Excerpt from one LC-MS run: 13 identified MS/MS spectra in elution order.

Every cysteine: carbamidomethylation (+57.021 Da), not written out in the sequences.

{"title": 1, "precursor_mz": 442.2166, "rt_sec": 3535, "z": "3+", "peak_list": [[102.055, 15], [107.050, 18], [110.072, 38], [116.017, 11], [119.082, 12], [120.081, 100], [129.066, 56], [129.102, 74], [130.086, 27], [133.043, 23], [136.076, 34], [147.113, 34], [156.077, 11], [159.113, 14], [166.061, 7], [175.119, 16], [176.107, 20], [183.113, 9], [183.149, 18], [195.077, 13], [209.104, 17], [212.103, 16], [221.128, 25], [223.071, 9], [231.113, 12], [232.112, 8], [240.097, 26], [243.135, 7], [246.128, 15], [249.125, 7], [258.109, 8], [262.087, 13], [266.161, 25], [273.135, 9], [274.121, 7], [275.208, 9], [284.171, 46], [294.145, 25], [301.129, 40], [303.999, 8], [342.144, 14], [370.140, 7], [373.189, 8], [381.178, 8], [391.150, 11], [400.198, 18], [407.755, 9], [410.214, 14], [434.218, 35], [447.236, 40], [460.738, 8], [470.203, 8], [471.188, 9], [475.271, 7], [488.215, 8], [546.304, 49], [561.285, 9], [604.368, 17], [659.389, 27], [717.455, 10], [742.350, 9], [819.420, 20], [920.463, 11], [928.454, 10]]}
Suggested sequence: EQFTCIVYHK, almost certain
Elemental formula: C60H89N15O17S
Calculated mass: 1323.6282 Da
Matched intensity: 63%
Peak identities:
| m/z | ion |
|---|---|
| 102.055 | a1 |
| 110.072 | Imm-H |
| 120.081 | Imm-F |
| 129.102 | y1-H2O |
| 130.086 | y1-NH3 |
| 133.043 | Imm-C(cam) |
| 136.076 | Imm-Y |
| 147.113 | y1 |
| 221.128 | FT-CO internal |
| 231.113 | FT-H2O internal |
| 240.097 | b2-H2O |
| 246.128 | CI-CO internal |
| 249.125 | FT internal |
| 258.109 | b2 |
| 262.087 | TC internal |
| 266.161 | y2-H2O |
| 273.135 | YH-CO internal |
| 274.121 | CI internal |
| 284.171 | y2 |
| 301.129 | YH internal |
| 373.189 | CIV internal |
| 400.198 | VYH internal |
| 410.214 | y6++ |
| 447.236 | y3 |
| 460.738 | y7++ |
| 488.215 | b4-H2O |
| 546.304 | y4 |
| 659.389 | y5 |
| 819.420 | y6 |
| 920.463 | y7 |

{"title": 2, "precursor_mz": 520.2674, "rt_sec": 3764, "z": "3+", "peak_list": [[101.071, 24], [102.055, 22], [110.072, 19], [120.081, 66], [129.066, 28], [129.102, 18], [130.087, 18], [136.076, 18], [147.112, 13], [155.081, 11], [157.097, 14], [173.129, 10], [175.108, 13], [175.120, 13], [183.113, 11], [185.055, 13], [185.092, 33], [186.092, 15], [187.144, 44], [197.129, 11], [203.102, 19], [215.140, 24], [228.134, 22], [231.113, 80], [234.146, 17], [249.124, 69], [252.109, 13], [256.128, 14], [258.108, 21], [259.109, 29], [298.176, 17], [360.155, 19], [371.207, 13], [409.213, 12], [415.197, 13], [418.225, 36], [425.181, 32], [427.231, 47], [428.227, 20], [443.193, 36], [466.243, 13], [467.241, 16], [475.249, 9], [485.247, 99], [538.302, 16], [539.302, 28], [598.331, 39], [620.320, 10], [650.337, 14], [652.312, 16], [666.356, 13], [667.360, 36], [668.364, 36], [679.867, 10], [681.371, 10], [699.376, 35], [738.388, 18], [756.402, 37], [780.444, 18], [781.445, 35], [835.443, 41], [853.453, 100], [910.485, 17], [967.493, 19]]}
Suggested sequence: EFTTLNPGTIGGHSK, almost certain
Elemental formula: C68H107N19O23
Calculated mass: 1557.7787 Da
Matched intensity: 63%
Peak identities:
| m/z | ion |
|---|---|
| 102.055 | a1 |
| 110.072 | Imm-H |
| 120.081 | Imm-F |
| 129.102 | y1-H2O |
| 130.087 | y1-NH3 |
| 147.112 | y1 |
| 155.081 | PG internal |
| 175.108 | TT-CO internal |
| 185.092 | TT-H2O internal |
| 187.144 | TL-CO internal |
| 197.129 | TL-H2O internal |
| 203.102 | TT internal |
| 215.140 | TL internal |
| 228.134 | LN internal |
| 234.146 | y2 |
| 249.124 | a2 |
| 252.109 | GGH internal |
| 256.128 | PGT internal |
| 259.109 | b2-H2O |
| 360.155 | b3-H2O |
| 371.207 | y3 |
| 418.225 | y9-H2O++ |
| 427.231 | y9++ |
| 428.227 | y4 |
| 467.241 | y5-H2O |
| 475.249 | y10-H2O++ |
| 485.247 | y5 |
| 598.331 | y6 |
| 681.371 | y7-H2O |
| 699.376 | y7 |
| 738.388 | y8-H2O |
| 756.402 | y8 |
| 835.443 | y9-H2O |
| 853.453 | y9 |
| 967.493 | y10 |

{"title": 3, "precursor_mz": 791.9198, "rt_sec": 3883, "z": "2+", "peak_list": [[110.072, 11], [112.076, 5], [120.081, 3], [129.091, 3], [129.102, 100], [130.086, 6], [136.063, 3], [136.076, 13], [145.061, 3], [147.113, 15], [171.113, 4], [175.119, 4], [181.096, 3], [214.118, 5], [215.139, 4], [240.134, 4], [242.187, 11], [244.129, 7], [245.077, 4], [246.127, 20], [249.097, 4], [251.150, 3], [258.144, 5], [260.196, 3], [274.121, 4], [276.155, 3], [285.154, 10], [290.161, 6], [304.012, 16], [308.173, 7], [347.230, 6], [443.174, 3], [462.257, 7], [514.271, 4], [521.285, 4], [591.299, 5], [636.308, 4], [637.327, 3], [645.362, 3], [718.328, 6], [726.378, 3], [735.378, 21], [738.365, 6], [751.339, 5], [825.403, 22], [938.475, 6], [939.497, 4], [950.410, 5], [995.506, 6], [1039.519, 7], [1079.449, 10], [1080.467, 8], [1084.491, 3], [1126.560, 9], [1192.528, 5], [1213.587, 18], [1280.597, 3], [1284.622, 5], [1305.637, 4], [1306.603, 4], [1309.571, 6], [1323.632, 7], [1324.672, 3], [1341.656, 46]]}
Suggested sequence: IKGASSTISFEDSIK, almost certain
Elemental formula: C69H115N17O25
Calculated mass: 1581.8250 Da
Matched intensity: 58%
Peak identities:
| m/z | ion |
|---|---|
| 120.081 | Imm-F |
| 129.102 | y1-H2O |
| 130.086 | y1-NH3 |
| 147.113 | y1 |
| 242.187 | b2 |
| 260.196 | y2 |
| 347.230 | y3 |
| 462.257 | y4 |
| 591.299 | y5 |
| 645.362 | b7 |
| 726.378 | y14-H2O++ |
| 735.378 | y14++ |
| 738.365 | y6 |
| 825.403 | y7 |
| 938.475 | y8 |
| 1039.519 | y9 |
| 1126.560 | y10 |
| 1213.587 | y11 |
| 1284.622 | y12 |
| 1305.637 | b13-H2O |
| 1306.603 | b13-NH3 |
| 1323.632 | b13 |
| 1341.656 | y13 |

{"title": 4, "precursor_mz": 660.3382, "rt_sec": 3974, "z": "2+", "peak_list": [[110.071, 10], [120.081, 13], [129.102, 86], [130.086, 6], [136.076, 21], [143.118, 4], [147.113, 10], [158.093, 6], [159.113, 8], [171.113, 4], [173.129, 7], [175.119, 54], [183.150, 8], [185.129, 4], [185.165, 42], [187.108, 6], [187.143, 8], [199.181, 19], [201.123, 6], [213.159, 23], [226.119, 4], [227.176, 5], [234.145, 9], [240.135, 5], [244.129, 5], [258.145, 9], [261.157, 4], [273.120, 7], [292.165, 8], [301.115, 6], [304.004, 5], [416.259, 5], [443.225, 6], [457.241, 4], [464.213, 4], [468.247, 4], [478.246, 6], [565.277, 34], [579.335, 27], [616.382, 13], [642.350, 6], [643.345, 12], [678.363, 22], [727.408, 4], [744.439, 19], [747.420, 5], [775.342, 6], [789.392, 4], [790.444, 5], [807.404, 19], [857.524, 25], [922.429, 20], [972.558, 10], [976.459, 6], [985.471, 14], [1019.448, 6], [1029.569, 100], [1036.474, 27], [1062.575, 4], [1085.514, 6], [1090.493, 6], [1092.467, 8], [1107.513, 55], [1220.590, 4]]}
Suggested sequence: VLANDEISTMAR, almost certain
Elemental formula: C54H94N16O20S
Calculated mass: 1318.6551 Da
Matched intensity: 37%
Peak identities:
| m/z | ion |
|---|---|
| 158.093 | y1-NH3 |
| 175.119 | y1 |
| 185.165 | a2 |
| 213.159 | b2 |
| 301.115 | AND internal |
| 478.246 | y4 |
| 565.277 | y5 |
| 678.363 | y6 |
| 789.392 | y7-H2O |
| 807.404 | y7 |
| 922.429 | y8 |
| 1019.448 | y9-NH3 |
| 1036.474 | y9 |
| 1090.493 | y10-NH3 |
| 1107.513 | y10 |
| 1220.590 | y11 |
Apparently also in the isolation window: YKGDIQSLIQR (2+, m/z 660.87): b2 292.165, y3 416.259, b4 464.213, y5 616.382, y6 744.439, y7 857.524, y9 1029.569

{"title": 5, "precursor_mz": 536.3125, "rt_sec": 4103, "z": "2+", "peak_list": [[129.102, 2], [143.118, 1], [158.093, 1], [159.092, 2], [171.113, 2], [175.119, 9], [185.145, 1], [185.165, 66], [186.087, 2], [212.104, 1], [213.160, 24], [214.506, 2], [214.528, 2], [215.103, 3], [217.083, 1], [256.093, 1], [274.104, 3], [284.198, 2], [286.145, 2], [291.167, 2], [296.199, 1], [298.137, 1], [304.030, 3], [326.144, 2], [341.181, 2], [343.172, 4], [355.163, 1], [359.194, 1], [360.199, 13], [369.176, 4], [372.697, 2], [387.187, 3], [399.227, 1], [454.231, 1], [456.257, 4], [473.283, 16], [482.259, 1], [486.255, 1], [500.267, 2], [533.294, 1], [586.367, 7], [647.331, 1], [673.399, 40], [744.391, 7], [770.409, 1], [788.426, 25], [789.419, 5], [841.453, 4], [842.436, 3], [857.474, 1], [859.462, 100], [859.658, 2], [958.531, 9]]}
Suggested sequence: LVADSIIGQR, almost certain
Elemental formula: C46H82N14O15
Calculated mass: 1070.6084 Da
Matched intensity: 86%
Peak identities:
| m/z | ion |
|---|---|
| 143.118 | VA-CO internal |
| 158.093 | y1-NH3 |
| 171.113 | VA internal |
| 175.119 | y1 |
| 185.165 | a2 |
| 186.087 | GQ internal |
| 213.160 | b2 |
| 256.093 | ADS-H2O internal |
| 274.104 | ADS internal |
| 284.198 | b3 |
| 343.172 | y3-NH3 |
| 360.199 | y3 |
| 387.187 | ADSI internal |
| 399.227 | b4 |
| 456.257 | y4-NH3 |
| 473.283 | y4 |
| 486.255 | b5 |
| 586.367 | y5 |
| 673.399 | y6 |
| 770.409 | y7-H2O |
| 788.426 | y7 |
| 841.453 | y8-H2O |
| 842.436 | y8-NH3 |
| 859.462 | y8 |
| 958.531 | y9 |

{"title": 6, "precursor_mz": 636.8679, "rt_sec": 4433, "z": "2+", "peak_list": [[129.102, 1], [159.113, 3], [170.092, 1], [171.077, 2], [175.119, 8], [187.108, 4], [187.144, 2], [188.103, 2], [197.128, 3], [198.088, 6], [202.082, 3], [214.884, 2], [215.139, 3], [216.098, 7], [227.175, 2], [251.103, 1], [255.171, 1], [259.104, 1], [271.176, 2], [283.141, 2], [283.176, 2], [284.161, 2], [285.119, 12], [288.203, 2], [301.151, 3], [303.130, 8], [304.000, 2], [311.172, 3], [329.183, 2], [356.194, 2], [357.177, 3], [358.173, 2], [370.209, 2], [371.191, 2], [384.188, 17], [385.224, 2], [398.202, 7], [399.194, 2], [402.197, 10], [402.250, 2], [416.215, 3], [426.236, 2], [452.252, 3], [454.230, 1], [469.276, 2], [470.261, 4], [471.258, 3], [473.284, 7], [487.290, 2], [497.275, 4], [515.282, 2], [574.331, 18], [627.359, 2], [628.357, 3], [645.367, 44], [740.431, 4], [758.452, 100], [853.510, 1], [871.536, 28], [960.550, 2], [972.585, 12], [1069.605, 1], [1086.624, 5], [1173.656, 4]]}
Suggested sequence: VSNTILATANIR, almost certain
Elemental formula: C54H97N17O18
Calculated mass: 1271.7197 Da
Matched intensity: 85%
Peak identities:
| m/z | ion |
|---|---|
| 159.113 | a2 |
| 175.119 | y1 |
| 187.108 | b2 |
| 187.144 | TI-CO internal |
| 188.103 | NT-CO internal |
| 197.128 | TI-H2O internal |
| 198.088 | NT-H2O internal |
| 202.082 | SN internal |
| 215.139 | TI internal |
| 216.098 | NT internal |
| 227.175 | IL internal |
| 271.176 | y2-NH3 |
| 283.141 | b3-H2O |
| 285.119 | SNT-H2O internal |
| 288.203 | y2 |
| 301.151 | b3 |
| 303.130 | SNT internal |
| 311.172 | NTI-H2O internal |
| 329.183 | NTI internal |
| 358.173 | ATAN internal |
| 384.188 | b4-H2O |
| 385.224 | y3-NH3 |
| 402.197 | b4 |
| 402.250 | y3 |
| 416.215 | SNTI internal |
| 473.284 | y4 |
| 487.290 | a5 |
| 497.275 | b5-H2O |
| 515.282 | b5 |
| 574.331 | y5 |
| 627.359 | y6-H2O |
| 645.367 | y6 |
| 758.452 | y7 |
| 871.536 | y8 |
| 972.585 | y9 |
| 1069.605 | y10-NH3 |
| 1086.624 | y10 |
| 1173.656 | y11 |

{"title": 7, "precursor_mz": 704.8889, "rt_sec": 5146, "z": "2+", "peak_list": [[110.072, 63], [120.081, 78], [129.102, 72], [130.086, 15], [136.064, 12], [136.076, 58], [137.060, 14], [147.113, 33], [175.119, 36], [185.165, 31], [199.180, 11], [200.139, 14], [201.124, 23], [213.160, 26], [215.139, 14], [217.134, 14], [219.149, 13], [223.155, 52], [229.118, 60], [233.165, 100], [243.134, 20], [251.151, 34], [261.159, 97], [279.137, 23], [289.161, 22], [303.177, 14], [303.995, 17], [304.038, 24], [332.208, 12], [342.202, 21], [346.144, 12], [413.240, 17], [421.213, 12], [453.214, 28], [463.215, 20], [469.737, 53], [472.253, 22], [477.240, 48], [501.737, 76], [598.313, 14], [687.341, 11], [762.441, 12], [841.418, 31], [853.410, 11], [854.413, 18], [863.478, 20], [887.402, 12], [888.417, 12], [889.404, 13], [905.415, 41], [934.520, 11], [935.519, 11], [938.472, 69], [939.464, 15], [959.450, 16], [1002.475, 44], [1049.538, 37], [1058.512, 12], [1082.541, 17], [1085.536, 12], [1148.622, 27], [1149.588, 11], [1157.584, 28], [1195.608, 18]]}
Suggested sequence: IFVDATSGTSALVK, highly likely
Elemental formula: C63H105N15O21
Calculated mass: 1407.7609 Da
Matched intensity: 28%
Peak identities:
| m/z | ion |
|---|---|
| 120.081 | Imm-F |
| 129.102 | y1-H2O |
| 130.086 | y1-NH3 |
| 147.113 | y1 |
| 233.165 | a2 |
| 261.159 | b2 |
| 762.441 | y8 |
| 863.478 | y9 |
| 934.520 | y10 |
| 935.519 | y10 isotope |
| 1049.538 | y11 |
| 1148.622 | y12 |

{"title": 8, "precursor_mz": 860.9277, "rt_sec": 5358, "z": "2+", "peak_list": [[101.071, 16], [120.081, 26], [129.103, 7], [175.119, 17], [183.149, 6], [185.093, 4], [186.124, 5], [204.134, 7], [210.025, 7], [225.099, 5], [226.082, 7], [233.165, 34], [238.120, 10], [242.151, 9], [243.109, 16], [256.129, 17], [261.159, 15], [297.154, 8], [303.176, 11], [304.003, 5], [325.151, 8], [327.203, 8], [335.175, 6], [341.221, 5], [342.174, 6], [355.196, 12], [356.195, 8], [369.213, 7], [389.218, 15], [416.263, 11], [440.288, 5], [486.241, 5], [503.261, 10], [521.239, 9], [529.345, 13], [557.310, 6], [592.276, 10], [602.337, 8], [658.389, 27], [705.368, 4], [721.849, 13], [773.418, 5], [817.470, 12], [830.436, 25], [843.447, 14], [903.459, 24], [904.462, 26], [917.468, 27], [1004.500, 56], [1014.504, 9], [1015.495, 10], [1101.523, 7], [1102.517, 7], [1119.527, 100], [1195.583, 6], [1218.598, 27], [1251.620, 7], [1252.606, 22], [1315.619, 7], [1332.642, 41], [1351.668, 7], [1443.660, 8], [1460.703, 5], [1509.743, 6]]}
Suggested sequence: FLQNVDSSGDELLQR, almost certain
Elemental formula: C73H117N21O27
Calculated mass: 1719.8428 Da
Matched intensity: 63%
Peak identities:
| m/z | ion |
|---|---|
| 101.071 | Imm-Q |
| 120.081 | Imm-F |
| 175.119 | y1 |
| 233.165 | a2 |
| 242.151 | LQ internal |
| 243.109 | QN internal |
| 261.159 | b2 |
| 303.176 | y2 |
| 356.195 | LQN internal |
| 389.218 | b3 |
| 416.263 | y3 |
| 503.261 | b4 |
| 529.345 | y4 |
| 658.389 | y5 |
| 721.849 | y13-H2O++ |
| 773.418 | y6 |
| 830.436 | y7 |
| 917.468 | y8 |
| 1004.500 | y9 |
| 1101.523 | y10-H2O |
| 1102.517 | y10-H2O isotope |
| 1119.527 | y10 |
| 1218.598 | y11 |
| 1315.619 | y12-NH3 |
| 1332.642 | y12 |
| 1443.660 | y13-NH3 |
| 1460.703 | y13 |
Apparently also in the isolation window: IPSAVGYQPTLAGEMGK (2+, m/z 859.94): y2 204.134, y3 335.175, b4 369.213, y5 521.239, y6 592.276, y9 903.459

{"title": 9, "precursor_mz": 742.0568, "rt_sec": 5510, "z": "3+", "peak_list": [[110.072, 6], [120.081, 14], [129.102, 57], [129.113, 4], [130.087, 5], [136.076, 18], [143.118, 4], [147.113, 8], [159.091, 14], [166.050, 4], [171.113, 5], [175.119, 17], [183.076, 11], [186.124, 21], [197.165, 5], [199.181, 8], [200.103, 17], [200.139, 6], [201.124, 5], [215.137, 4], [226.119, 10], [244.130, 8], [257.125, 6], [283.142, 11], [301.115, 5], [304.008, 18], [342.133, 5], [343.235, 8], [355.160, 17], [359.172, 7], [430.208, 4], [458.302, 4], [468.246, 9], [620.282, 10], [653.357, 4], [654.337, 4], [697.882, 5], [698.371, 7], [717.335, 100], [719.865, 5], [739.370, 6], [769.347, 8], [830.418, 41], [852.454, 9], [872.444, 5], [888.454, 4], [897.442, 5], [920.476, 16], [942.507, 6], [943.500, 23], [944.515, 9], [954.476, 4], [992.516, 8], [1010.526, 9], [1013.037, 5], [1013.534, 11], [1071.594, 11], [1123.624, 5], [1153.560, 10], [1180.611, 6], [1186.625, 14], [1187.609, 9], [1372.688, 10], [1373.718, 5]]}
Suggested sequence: AQGKPEQIWDKILPGQMER, almost certain
Elemental formula: C98H158N28O29S
Calculated mass: 2223.1470 Da
Matched intensity: 59%
Peak identities:
| m/z | ion |
|---|---|
| 129.113 | Imm-R |
| 159.091 | Imm-W |
| 175.119 | y1 |
| 183.076 | b2-NH3 |
| 186.124 | GK internal |
| 200.103 | b2 |
| 244.130 | DK internal |
| 257.125 | b3 |
| 283.142 | PGQ internal |
| 355.160 | PEQ internal |
| 359.172 | y6++ |
| 430.208 | WDK internal |
| 468.246 | PEQI internal |
| 620.282 | y5 |
| 697.882 | b12++ |
| 717.335 | y6 |
| 739.370 | b7 |
| 769.347 | PEQIWD internal |
| 830.418 | y7 |
| 852.454 | b8 |
| 920.476 | y15++ |
| 943.500 | y8 |
| 1013.037 | y17++ |
| 1013.534 | y17++ isotope |
| 1071.594 | y9 |
| 1153.560 | b10 |
| 1186.625 | y10 |
| 1372.688 | y11 |

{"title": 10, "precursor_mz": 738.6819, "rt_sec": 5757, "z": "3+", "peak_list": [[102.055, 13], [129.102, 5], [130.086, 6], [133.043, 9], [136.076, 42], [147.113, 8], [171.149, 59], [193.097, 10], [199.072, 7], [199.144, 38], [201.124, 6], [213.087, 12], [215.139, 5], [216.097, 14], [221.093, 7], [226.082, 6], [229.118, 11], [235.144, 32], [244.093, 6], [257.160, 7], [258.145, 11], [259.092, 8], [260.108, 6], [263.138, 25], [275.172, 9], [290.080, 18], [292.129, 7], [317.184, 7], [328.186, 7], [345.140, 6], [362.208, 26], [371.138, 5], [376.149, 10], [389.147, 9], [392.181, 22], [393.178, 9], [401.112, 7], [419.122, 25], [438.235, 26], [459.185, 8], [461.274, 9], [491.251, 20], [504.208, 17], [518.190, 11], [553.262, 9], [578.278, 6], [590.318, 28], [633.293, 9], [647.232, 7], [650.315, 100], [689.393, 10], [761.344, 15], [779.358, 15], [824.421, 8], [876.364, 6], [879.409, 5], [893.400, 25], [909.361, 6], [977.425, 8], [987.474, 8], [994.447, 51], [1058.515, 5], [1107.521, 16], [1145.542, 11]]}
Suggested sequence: VVYVEVCEEITNEPDYQK, almost certain
Elemental formula: C97H148N22O35S
Calculated mass: 2213.0198 Da
Matched intensity: 89%
Peak identities:
| m/z | ion |
|---|---|
| 102.055 | Imm-E |
| 129.102 | y1-H2O |
| 130.086 | y1-NH3 |
| 133.043 | Imm-C(cam) |
| 136.076 | Imm-Y |
| 147.113 | y1 |
| 171.149 | a2 |
| 199.144 | b2 |
| 201.124 | VE-CO internal |
| 213.087 | PD internal |
| 215.139 | IT internal |
| 216.097 | TN internal |
| 226.082 | NE-H2O internal |
| 229.118 | VE internal |
| 235.144 | VY-CO internal |
| 244.093 | NE internal |
| 257.160 | y2-H2O |
| 258.145 | y2-NH3 |
| 259.092 | EE internal |
| 260.108 | VC internal |
| 263.138 | VY internal |
| 275.172 | y2 |
| 290.080 | CE internal |
| 292.129 | YQ internal |
| 328.186 | VEV internal |
| 345.140 | TNE internal |
| 362.208 | b3 |
| 371.138 | EVC-H2O internal |
| 376.149 | PDY internal |
| 389.147 | EVC internal |
| 392.181 | YVE internal |
| 401.112 | CEE-H2O internal |
| 419.122 | CEE internal |
| 438.235 | y3 |
| 461.274 | b4 |
| 491.251 | VYVE internal |
| 504.208 | PDYQ internal |
| 518.190 | EVCE internal |
| 553.262 | y4 |
| 590.318 | b5 |
| 633.293 | y5-NH3 |
| 650.315 | y5 |
| 689.393 | b6 |
| 761.344 | y6-H2O |
| 779.358 | y6 |
| 893.400 | y7 |
| 977.425 | y8-NH3 |
| 994.447 | y8 |
| 1107.521 | precursor++ |

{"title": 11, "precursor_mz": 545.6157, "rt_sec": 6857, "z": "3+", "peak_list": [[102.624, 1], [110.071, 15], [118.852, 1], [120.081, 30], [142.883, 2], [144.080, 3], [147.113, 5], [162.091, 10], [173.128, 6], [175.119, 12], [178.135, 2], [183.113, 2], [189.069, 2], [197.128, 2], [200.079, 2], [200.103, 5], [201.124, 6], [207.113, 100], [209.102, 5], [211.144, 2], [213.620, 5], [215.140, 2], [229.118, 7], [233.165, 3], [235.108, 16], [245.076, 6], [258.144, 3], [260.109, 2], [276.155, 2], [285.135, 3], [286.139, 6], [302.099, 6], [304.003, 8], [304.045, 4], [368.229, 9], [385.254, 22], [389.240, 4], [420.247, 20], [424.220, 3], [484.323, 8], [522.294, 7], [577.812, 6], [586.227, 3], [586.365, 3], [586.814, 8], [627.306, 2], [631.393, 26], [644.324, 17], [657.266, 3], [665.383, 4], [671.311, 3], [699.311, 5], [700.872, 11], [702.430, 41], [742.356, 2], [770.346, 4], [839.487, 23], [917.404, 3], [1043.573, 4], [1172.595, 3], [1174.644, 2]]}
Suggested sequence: SFIDEGFHAFVPLR, almost certain
Elemental formula: C78H111N19O20
Calculated mass: 1633.8253 Da
Matched intensity: 77%
Peak identities:
| m/z | ion |
|---|---|
| 110.071 | Imm-H |
| 120.081 | Imm-F |
| 175.119 | y1 |
| 197.128 | VP internal |
| 201.124 | ID-CO internal |
| 207.113 | a2 |
| 209.102 | HA internal |
| 211.144 | PL internal |
| 229.118 | ID internal |
| 235.108 | b2 |
| 245.076 | DE internal |
| 285.135 | FH internal |
| 302.099 | DEG internal |
| 368.229 | y3-NH3 |
| 385.254 | y3 |
| 420.247 | y7++ |
| 484.323 | y4 |
| 522.294 | y9++ |
| 577.812 | y10-H2O++ |
| 586.814 | y10++ |
| 631.393 | y5 |
| 644.324 | y11++ |
| 700.872 | y12++ |
| 702.430 | y6 |
| 839.487 | y7 |
| 1043.573 | y9 |

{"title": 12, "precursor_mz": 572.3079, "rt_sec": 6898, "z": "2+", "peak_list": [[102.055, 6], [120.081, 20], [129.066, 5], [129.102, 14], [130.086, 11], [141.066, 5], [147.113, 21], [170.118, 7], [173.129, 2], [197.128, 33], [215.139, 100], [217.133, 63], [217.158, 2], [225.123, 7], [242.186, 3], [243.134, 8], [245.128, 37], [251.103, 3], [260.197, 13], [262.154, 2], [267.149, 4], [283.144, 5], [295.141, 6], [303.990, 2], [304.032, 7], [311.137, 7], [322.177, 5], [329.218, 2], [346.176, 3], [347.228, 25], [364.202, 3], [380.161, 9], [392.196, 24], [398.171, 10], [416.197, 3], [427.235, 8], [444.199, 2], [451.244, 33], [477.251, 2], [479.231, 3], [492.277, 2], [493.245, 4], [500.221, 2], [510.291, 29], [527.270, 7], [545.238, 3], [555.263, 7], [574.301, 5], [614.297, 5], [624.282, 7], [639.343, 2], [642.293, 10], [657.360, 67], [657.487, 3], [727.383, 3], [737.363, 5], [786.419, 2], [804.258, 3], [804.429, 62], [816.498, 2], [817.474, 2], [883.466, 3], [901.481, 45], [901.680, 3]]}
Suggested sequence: ELPFFYSLK, almost certain
Elemental formula: C58H82N10O14
Calculated mass: 1142.6012 Da
Matched intensity: 83%
Peak identities:
| m/z | ion |
|---|---|
| 102.055 | a1 |
| 120.081 | Imm-F |
| 129.102 | y1-H2O |
| 130.086 | y1-NH3 |
| 147.113 | y1 |
| 215.139 | a2 |
| 217.133 | PF-CO internal |
| 225.123 | b2-H2O |
| 242.186 | y2-H2O |
| 243.134 | b2 |
| 245.128 | PF internal |
| 251.103 | YS internal |
| 260.197 | y2 |
| 267.149 | FF-CO internal |
| 283.144 | FY-CO internal |
| 295.141 | FF internal |
| 311.137 | FY internal |
| 322.177 | b3-H2O |
| 329.218 | y3-H2O |
| 347.228 | y3 |
| 380.161 | FYS-H2O internal |
| 392.196 | PFF internal |
| 398.171 | FYS internal |
| 451.244 | y7++ |
| 492.277 | y4-H2O |
| 510.291 | y4 |
| 545.238 | FFYS internal |
| 555.263 | PFFY internal |
| 639.343 | y5-H2O |
| 642.293 | PFFYS internal |
| 657.360 | y5 |
| 786.419 | y6-H2O |
| 804.429 | y6 |
| 883.466 | y7-H2O |
| 901.481 | y7 |

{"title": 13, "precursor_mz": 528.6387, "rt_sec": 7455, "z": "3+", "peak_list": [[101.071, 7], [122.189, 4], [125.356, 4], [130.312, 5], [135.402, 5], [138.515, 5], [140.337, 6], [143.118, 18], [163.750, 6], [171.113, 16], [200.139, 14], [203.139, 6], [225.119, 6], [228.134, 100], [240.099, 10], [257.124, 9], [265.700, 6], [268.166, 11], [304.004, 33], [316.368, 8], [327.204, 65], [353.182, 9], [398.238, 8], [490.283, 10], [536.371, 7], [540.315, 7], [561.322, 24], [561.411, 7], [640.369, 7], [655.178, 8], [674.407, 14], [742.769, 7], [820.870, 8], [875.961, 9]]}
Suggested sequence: GLQQLLEQIATLEK, highly likely
Elemental formula: C70H122N18O23
Calculated mass: 1582.8930 Da
Matched intensity: 20%
Peak identities:
| m/z | ion |
|---|---|
| 101.071 | Imm-Q |
| 143.118 | a2 |
| 171.113 | b2 |
| 490.283 | y4 |
| 540.315 | b5 |
| 561.322 | y5 |
| 674.407 | y6 |

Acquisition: Organism of origin: Helicobacter cinaedi CCUG 18818 = ATCC BAA-847. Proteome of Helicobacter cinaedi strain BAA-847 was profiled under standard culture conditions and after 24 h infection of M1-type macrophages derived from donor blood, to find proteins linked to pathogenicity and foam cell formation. Conditions of this sample: strain: ATCC BAA-847. Proteins were subjected to digestion with trypsin. MS instrument: Q Exactive HF.